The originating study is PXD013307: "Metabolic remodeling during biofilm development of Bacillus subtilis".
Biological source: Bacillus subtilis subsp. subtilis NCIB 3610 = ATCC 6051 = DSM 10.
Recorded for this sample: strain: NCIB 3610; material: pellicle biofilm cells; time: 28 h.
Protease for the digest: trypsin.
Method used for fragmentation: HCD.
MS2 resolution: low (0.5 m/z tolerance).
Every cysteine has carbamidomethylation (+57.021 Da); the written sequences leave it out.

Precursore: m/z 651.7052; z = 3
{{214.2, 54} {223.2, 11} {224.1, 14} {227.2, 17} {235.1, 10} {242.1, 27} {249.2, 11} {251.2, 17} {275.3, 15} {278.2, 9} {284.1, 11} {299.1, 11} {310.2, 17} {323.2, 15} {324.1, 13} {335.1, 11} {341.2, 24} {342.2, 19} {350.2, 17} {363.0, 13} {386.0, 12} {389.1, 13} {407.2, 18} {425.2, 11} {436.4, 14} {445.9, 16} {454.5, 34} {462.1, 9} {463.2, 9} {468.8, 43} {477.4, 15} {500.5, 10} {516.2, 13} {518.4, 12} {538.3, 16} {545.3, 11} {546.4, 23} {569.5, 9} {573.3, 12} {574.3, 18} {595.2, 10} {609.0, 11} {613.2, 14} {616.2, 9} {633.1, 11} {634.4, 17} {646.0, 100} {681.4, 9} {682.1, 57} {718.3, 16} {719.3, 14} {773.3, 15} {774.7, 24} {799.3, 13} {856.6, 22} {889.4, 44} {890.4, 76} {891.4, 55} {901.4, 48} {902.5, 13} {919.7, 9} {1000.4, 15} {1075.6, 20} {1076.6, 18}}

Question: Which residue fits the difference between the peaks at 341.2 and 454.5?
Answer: gap=113.3; residue=leucine or isoleucine (L/I); residue mass=113.1

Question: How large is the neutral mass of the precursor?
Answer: The calculation (m/z − 1.00728) × 3 returns 1952.094 Da.

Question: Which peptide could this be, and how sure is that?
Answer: QIVLHPGAHVGAGAEAGIKK, probability 99%

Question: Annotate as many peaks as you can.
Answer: 214.2 -> a2, 224.1 -> b2-H2O, 242.1 -> b2, 275.3 -> y2, 323.2 -> b3-H2O or y6++, 341.2 -> b3, 436.4 -> b4-H2O, 454.5 -> b4, 477.4 -> b9++, 516.2 -> y5, 569.5 -> y12++, 573.3 -> b5-H2O, 574.3 -> b5-NH3, 682.1 -> y15++, 773.3 -> y8, 856.6 -> y18++, 901.4 -> y10, 902.5 -> y10 13C, 1000.4 -> y11

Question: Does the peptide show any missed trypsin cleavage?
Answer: n = 1; after K19.

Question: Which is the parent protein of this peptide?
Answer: Probable endonuclease 4 (nfo, P54476), residues 106 to 125.